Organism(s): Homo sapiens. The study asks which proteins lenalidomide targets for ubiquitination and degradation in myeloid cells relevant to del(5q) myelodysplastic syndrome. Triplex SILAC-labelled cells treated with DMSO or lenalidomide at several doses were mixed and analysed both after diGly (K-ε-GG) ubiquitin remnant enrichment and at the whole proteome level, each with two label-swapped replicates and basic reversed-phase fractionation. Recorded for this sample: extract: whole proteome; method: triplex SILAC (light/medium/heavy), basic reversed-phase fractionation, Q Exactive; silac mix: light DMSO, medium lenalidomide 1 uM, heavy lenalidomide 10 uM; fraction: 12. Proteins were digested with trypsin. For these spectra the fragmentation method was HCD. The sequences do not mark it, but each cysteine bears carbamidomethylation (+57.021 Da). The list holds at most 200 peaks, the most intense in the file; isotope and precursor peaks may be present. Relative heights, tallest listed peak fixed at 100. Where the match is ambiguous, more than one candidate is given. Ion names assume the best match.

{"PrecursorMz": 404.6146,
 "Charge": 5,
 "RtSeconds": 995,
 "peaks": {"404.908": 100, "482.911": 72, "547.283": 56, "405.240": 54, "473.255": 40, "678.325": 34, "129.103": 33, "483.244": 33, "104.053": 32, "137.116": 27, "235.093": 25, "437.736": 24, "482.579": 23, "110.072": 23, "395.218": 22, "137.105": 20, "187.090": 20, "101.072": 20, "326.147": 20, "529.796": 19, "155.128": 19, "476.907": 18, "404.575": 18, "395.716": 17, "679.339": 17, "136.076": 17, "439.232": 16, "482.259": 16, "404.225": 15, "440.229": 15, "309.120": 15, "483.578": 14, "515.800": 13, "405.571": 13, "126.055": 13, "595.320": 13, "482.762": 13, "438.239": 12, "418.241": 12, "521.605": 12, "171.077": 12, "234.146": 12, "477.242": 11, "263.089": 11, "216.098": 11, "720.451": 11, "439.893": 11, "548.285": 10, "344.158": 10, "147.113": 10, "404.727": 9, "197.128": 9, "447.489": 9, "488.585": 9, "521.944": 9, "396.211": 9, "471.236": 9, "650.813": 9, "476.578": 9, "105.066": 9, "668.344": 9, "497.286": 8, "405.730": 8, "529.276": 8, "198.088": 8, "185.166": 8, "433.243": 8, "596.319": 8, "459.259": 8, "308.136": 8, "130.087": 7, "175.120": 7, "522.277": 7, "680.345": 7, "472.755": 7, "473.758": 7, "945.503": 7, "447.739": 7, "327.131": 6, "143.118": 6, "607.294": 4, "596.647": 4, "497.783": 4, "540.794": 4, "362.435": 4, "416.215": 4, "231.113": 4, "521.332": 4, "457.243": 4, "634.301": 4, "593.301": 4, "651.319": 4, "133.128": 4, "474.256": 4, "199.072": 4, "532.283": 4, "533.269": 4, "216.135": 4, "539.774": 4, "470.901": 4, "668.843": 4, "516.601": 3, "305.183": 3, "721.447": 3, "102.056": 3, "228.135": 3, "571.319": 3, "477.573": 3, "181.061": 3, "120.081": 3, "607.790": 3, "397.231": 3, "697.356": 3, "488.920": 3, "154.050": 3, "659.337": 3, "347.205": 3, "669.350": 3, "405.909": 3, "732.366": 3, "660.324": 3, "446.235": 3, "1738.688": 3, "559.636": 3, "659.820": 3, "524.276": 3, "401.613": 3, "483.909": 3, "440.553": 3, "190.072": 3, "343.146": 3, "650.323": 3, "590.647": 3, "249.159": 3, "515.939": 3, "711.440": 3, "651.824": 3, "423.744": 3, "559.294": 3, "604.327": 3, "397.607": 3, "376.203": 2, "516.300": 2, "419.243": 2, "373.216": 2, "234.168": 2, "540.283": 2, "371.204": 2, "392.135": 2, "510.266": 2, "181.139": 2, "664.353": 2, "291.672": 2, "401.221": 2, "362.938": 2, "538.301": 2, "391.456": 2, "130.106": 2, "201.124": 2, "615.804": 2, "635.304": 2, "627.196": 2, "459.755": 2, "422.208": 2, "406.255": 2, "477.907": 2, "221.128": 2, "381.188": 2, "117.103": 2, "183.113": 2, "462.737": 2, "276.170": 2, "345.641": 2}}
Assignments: 147.113 is y1 | 234.146 is y2 | 371.204 is y3 | 482.259 is y8^2+ | 539.774 is y9^2+ | 668.344 is y11^2+ | 732.366 is y12^2+ | 488.585 is y12^3+ | 521.605 is y13^3+ | 216.098 is b2 | 344.158 is b3 | 457.243 is b4 | 129.103 is y1-H2O | 130.087 is y1-NH3 | 216.135 is y2-H2O | 945.503 is y8-H2O | 473.255 is y8-H2O^2+ | 659.337 is y11-H2O^2+ | 198.088 is b2-H2O | 199.072 is b2-NH3 | 326.147 is b3-H2O | 327.131 is b3-NH3 | 439.232 is b4-H2O | 538.301 is b5-H2O | 101.072 is a1 | 381.188 is int(KDH) | 522.277 is int(DHLR) | 102.056 is immonium E | 110.072 is immonium H | 130.106 is y1-H2O isotope | 473.758 is y8-H2O^2+ isotope | 474.256 is y8-H2O^2+ 2nd isotope | 482.762 is y8^2+ isotope | 488.920 is y12^3+ isotope | 521.944 is y13^3+ isotope | 668.843 is y11^2+ isotope | 669.350 is y11^2+ 2nd isotope
Sequence: QSQLVQEKDHLRGEHSK (0.99)
Formula: C84H139N29O29; Intensity explained: 22%; Bond coverage: 10 of 16; Observed mass: 2018.037 Da